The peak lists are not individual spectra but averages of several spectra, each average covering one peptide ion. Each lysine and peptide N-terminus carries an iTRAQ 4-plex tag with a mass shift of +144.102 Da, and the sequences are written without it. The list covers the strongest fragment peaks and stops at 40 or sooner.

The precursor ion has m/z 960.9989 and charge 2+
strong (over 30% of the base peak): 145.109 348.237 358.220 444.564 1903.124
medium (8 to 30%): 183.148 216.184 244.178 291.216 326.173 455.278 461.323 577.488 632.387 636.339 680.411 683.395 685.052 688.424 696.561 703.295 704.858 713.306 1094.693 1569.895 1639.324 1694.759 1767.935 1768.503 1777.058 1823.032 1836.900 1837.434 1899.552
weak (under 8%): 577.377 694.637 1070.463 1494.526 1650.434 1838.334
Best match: VNPIDFENSEGNLGK (prob. 99%)
Modifications: only the fixed ones
Chemical formula: C78[13C]6H133N21[15N]2O28
Calculated monoisotopic mass: 1919.9832 Da
Backbone bonds with an ion: 8 of 14
Stretches of unproven order: I4-D5, F6-E10, G11-N12
Annotation: y_1 291.216 | y_2 348.237 | y_3 461.323 | y_5 632.387 | b_1 244.178 | b_2 358.220 | b_3 455.278 | b_5 683.395 | a_1 216.184 | internal PID 326.173 | cleaved tag 145.109

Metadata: Source organism: Arabidopsis thaliana. Dissociation method: HCD.